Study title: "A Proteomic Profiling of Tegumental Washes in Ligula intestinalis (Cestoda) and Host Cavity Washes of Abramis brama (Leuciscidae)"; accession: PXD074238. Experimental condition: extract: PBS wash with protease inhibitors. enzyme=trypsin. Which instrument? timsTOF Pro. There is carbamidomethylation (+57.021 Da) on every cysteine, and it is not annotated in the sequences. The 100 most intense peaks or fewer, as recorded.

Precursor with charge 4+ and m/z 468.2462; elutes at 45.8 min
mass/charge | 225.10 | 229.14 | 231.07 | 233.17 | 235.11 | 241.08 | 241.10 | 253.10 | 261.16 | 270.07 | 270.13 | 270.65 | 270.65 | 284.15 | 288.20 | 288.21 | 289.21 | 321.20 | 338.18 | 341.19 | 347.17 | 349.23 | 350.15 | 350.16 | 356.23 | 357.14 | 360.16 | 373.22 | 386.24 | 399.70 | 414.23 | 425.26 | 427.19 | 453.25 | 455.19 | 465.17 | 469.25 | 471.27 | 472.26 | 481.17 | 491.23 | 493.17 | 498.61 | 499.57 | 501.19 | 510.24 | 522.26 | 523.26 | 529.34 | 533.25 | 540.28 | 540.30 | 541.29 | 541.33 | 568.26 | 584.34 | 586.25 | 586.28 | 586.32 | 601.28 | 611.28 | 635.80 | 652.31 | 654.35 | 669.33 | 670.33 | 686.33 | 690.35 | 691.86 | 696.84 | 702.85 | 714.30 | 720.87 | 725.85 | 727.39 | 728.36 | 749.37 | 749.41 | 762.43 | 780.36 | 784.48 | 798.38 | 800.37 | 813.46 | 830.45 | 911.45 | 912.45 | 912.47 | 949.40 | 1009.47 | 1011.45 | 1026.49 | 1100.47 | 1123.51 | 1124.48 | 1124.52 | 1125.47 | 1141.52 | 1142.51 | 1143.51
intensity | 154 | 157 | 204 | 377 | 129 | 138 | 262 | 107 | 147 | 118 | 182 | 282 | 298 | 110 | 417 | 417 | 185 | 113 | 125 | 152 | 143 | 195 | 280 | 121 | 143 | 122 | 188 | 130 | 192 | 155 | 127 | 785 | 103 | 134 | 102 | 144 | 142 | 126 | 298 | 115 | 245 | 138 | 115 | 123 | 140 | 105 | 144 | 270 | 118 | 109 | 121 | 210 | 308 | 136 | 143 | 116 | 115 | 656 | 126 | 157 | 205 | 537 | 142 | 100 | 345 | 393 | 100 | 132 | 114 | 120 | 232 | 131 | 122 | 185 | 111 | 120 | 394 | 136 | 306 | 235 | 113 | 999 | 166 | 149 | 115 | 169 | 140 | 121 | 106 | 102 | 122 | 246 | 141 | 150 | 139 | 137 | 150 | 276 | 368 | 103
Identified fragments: 288.20 y2; 425.26 y3; 540.28 y4; 270.65 y4++; 669.33 y5; 798.38 y6; 399.70 y6++; 911.45 y7; 1026.49 y8; 1141.52 y9; 691.86 y11++; 499.57 y13+++; 261.16 b2; 523.26 y4-NH3; 652.31 y5-NH3; 780.36 y6-H2O; 1009.47 y8-NH3; 1123.51 y9-H2O; 1124.48 y9-NH3; 356.23 b3-H2O; 414.23 b8-NH3++; 471.27 b9-H2O++; 233.17 a2; 912.45 y7 13C; 1124.52 y9-H2O 13C
Candidate sequences:
- IFIGGLKDDIEEDHLR (99%)
PTMs: none | Formula: C83H132N22O27 | Theoretical neutral mass: 1868.9632 Da | Precursor error: -4.0 ppm | Share of listed intensity explained: 32% | Bond coverage: 11 of 15 | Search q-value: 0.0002